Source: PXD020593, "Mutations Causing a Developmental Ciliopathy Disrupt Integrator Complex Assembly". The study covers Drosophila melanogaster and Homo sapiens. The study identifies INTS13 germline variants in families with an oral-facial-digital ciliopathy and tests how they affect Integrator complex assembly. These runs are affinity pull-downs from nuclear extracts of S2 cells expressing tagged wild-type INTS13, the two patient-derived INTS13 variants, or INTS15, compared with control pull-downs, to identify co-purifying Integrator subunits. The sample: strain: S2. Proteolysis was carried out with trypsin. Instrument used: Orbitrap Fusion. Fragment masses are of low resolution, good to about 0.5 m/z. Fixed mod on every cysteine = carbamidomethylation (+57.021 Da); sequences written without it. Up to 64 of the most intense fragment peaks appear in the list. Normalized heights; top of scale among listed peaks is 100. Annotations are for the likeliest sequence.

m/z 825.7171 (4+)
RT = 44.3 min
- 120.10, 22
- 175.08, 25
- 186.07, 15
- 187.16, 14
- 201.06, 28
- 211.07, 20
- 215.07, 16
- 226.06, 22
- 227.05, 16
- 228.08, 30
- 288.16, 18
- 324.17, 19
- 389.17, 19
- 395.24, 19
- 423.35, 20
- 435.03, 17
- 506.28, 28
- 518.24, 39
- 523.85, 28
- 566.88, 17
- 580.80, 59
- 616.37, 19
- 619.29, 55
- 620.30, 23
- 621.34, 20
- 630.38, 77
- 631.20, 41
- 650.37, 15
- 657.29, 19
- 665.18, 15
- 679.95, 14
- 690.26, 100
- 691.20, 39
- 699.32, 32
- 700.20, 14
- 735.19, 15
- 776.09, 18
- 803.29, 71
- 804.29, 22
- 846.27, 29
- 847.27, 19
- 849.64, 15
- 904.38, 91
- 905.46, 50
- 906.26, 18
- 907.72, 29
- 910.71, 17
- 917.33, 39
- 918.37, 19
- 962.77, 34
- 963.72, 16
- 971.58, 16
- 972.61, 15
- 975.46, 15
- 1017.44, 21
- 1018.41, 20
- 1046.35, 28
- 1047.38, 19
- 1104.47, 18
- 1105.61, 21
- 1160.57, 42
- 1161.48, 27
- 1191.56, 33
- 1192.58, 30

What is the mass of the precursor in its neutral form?
Evaluating 4 × (m/z − 1.00728) gives 3298.839 Da.

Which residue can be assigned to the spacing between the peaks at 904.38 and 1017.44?
The match is leucine or isoleucine (L/I): gap 113.06, residue mass 113.08.

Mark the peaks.
y1	175.08
y2	288.16
y3	389.17
y4	518.24
y5	619.29
y6	690.26
y7	803.29
y8	904.38
y9	1017.44
y10	1104.47
y11	1191.56
y17++	907.72
y18++	971.58
b2	186.07
b7	699.32
b8	846.27
b9	917.33
b10++	523.85
b11	1160.57
b11++	580.80
b12++	630.38
b13++	679.95
immonium F	120.10
y5 13C	620.30
y6 13C	691.20
b7 13C	700.20
y7 13C	804.29
b8 13C	847.27
b9 13C	918.37
b11 13C	1161.48
y11 13C	1192.58

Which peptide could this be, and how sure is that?
KGAITDIFAENVVQPLLVSISSITLATETIR
Confidence: confident, 99%

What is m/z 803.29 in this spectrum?
The ion observed at m/z 803.29 is y7. It represents the last 7 residues (LATETIR), charge 1+.

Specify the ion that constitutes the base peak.
m/z 690.26 is labelled y6, which refers to the last 6 residues (ATETIR), charge 1+.

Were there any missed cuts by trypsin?
Count: 1. Location: after K1.